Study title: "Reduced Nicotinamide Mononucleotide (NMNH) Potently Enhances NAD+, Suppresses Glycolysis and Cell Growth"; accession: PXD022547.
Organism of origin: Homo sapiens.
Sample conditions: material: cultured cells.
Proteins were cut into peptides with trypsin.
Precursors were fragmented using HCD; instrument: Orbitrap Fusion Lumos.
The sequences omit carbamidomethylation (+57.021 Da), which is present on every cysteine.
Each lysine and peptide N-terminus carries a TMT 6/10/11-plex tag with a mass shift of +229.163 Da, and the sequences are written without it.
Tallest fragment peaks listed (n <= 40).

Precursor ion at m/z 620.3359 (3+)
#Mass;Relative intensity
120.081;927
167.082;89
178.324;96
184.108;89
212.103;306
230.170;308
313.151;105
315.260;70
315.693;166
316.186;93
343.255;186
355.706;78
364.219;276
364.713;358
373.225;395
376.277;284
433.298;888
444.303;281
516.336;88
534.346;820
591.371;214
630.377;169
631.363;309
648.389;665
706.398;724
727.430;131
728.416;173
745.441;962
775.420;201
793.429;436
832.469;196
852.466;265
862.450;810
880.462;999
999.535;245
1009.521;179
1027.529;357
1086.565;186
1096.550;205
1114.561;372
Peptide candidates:
* LTFDSSFSPNTGK, probability 0.99
PTMs: only the fixed ones
Calculated mass: 1857.9878 Da
Explained intensity: 98%
Cleavages seen: 12 of 12
Protein: Non-selective voltage-gated ion channel VDAC1 (VDAC1, P21796)
Protein positions: 97-109
Organism: Homo sapiens
Observed mass: 1857.986 Da
Residues whose order the peaks leave open: none
Explained peaks: 120.081 -> immonium F, 184.108 -> int. PN-CO, 212.103 -> int. PN, 230.170 -> intact tag, 313.151 -> int. PNT, 315.260 -> a1, 315.693 -> y4-H2O(2+), 316.186 -> y4-NH3(2+), 343.255 -> b1, 364.219 -> y5-H2O(2+), 364.713 -> y5-NH3(2+), 373.225 -> y5(2+), 376.277 -> y1, 433.298 -> y2, 444.303 -> b2, 516.336 -> y3-H2O, 534.346 -> y3, 591.371 -> b3, 630.377 -> y4-H2O, 631.363 -> y4-NH3, 648.389 -> y4, 706.398 -> b4, 727.430 -> y5-H2O, 728.416 -> y5-NH3, 745.441 -> y5, 775.420 -> b5-H2O, 793.429 -> b5, 832.469 -> y6, 852.466 -> a6, 862.450 -> b6-H2O, 880.462 -> b6, 999.535 -> a7, 1009.521 -> b7-H2O, 1027.529 -> b7, 1086.565 -> a8, 1096.550 -> b8-H2O, 1114.561 -> b8